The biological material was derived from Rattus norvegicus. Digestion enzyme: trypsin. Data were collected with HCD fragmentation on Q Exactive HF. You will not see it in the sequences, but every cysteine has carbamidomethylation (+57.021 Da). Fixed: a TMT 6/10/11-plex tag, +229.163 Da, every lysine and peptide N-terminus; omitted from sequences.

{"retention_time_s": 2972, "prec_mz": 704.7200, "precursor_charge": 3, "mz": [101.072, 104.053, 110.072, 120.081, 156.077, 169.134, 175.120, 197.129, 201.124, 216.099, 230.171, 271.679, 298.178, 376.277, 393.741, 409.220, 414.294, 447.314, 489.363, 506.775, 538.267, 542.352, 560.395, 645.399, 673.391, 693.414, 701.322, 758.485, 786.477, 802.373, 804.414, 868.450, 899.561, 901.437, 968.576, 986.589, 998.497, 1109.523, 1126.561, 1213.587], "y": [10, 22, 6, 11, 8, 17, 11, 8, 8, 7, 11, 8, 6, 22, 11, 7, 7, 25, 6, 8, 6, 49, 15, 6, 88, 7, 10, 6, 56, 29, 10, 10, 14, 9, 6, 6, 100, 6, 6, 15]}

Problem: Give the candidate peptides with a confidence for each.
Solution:
* ALQMILSQPVTYEAYR | high

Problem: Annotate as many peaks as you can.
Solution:
- 175.12: y1+
- 409.22: y3+
- 538.27: y4+
- 701.32: y5+
- 802.37: y6+
- 901.44: y7+
- 998.50: y8+
- 1126.56: y9+
- 1213.59: y10+
- 414.29: b2+
- 542.35: b3+
- 673.39: b4+
- 786.48: b5+
- 899.56: b6+
- 986.59: b7+
- 1109.52: y9-NH3+
- 968.58: b7-H2O+
- 645.40: a4+
- 758.49: a5+
- 169.13: int PV-CO
- 197.13: int PV
- 201.12: int LS
- 216.10: int SQ
- 298.18: int PVT
- 101.07: imm(Q)
- 104.05: imm(M)
- 230.17: intact tag

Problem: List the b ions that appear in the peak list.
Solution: b2, b3, b4, b5, b6 and b7.

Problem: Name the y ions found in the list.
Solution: y1, y3, y4, y5, y6, y7, y8, y9 and y10.

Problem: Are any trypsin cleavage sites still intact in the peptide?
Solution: Zero missed sites.

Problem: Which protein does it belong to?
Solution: Bcl2-like 13 (Bcl2l13, A0A8I6ABQ2), residues 122 to 137 (other genes whose proteins hold it: 1).